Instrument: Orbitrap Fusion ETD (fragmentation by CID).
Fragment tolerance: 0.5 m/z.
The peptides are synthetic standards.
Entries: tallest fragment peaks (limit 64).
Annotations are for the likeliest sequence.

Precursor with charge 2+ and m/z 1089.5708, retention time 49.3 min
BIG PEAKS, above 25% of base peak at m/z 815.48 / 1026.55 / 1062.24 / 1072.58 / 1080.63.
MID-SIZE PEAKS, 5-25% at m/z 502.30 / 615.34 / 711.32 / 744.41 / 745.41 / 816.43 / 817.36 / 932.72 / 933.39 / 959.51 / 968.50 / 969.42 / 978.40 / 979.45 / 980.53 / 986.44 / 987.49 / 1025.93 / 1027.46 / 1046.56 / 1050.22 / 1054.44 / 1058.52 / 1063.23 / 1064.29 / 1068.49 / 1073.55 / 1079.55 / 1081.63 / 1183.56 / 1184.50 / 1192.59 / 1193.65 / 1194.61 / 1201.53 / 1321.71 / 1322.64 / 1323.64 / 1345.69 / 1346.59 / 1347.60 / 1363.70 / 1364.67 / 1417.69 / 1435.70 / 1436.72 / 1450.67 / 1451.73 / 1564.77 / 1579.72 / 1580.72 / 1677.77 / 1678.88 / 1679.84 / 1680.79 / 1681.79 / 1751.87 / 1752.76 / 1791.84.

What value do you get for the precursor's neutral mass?
The value is 2177.127 Da, the product of (m/z − 1.00728) and 2.

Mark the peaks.
- 502.30: y4
- 615.34: y5 +L
- 744.41: y6 +E
- 815.48: y7 +A
- 978.40: y8 +Y
- 1079.55: y9 +T
- 1192.59: y10 +I
- 1321.71: y11 +E
- 1679.84: y14 +TEQ
- 932.72: y16++ +LA
- 986.44: b9
- 1363.70: b12 +ITY
- 711.32: b7-H2O
- 968.50: b9-H2O
- 1183.56: b11-NH3
- 1345.69: b12-H2O
- 1346.59: b12-NH3
- 1417.69: b13-NH3
- 1080.63: p-H2O++
- 745.41: y6 M+1
- 1184.50: b11-NH3 M+1
- 1347.60: b12-NH3 M+1

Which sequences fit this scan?
NSILATEQEITYAELNLQK, probability 99%

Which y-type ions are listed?
y4, y5, y6, y7, y8, y9, y10, y11, y14 and y16.

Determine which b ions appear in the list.
b9 and b12.